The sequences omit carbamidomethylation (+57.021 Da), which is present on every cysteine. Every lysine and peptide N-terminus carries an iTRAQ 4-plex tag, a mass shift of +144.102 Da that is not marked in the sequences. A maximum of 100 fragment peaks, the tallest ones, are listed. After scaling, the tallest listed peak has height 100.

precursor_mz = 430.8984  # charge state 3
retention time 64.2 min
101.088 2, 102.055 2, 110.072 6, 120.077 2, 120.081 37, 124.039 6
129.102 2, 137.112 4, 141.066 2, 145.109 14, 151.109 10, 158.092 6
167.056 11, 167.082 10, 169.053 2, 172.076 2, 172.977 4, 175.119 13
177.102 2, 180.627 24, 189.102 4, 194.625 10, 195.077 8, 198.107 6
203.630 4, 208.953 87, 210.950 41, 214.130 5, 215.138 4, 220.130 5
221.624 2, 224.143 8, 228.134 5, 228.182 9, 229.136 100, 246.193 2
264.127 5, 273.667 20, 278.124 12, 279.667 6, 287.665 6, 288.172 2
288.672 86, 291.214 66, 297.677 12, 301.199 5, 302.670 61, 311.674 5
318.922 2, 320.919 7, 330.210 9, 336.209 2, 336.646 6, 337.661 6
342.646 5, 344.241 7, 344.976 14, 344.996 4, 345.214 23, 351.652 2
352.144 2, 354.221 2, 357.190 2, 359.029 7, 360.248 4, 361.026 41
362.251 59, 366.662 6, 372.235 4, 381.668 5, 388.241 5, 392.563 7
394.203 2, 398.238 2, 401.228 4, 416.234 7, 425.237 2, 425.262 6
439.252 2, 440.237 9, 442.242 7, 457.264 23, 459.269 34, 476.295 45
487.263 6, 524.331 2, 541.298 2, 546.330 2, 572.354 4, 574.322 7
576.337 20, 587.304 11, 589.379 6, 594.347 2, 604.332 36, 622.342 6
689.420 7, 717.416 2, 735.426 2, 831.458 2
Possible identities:
1) RSS[Phospho]FLNAK [0.98]
Elemental formula: C48[13C]6H92N15[15N]2O17P
Mass error: -0.2 ppm
Bond coverage: 7 of 7
Protein: Rap guanine nucleotide exchange factor 2 (Rapgef2, Q8CHG7)
Protein positions: 958-965
Species: Mus musculus
Observed mass: 1289.673 Da
Fragment assignments: 291.214 is y1, 362.251 is y2, 476.295 is y3, 589.379 is y4, 151.109 is b1^2, 388.241 is b2, 194.625 is b2^2, 278.124 is b3^2, 351.652 is b4^2, 344.241 is y2-H2O, 459.269 is y3-NH3, 572.354 is y4-NH3, 457.264 is b3-H3PO4, 229.136 is b3-H3PO4^2, 604.332 is b4-H3PO4, 302.670 is b4-H3PO4^2, 717.416 is b5-H3PO4, 831.458 is b6-H3PO4, 416.234 is b6-H3PO4^2, 360.248 is a2, 398.238 is parent-H3PO4^3, 228.134 is int LN, 120.081 is imm(F), 145.109 is tag ion

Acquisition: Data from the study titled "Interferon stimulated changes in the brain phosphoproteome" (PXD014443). Species: Mus musculus. Conditions of this sample: material: primary astrocytes; extract: singly phosphorylated peptides; fraction: 2. Proteolysis was carried out with trypsin. What were the spectra measured on? Q Exactive.